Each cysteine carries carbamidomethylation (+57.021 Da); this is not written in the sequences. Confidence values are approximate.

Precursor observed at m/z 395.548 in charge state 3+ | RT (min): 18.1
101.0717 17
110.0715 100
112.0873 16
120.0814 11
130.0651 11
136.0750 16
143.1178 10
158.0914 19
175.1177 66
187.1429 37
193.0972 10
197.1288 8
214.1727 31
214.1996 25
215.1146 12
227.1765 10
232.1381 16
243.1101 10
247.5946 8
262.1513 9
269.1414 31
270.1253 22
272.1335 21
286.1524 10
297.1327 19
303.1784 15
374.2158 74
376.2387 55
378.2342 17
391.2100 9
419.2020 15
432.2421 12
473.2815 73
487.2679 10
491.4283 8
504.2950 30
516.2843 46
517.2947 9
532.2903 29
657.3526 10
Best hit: RDFLHGNAVR
Confidence: 99%
Mods: none | Molecular formula: C51H81N19O14 | Monoisotopic mass: 1183.6210 Da | Backbone bonds with an ion: 5 of 9
Assignments:
mz,ion
110.0715,H immonium
112.0873,R-NH3 immonium
120.0814,F immonium
158.0914,y1-NH3
175.1177,y1
272.1335,b2
391.2100,a3
419.2020,b3
516.2843,y5
532.2903,b4

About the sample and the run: Species of origin: Mycobacterium tuberculosis. The sample: material: cells; medium: Middlebrook 7H9 with OADC; extract: whole-cell lysate, in-gel trypsin digest. The enzyme used for digestion was trypsin. The instrument was Q Exactive.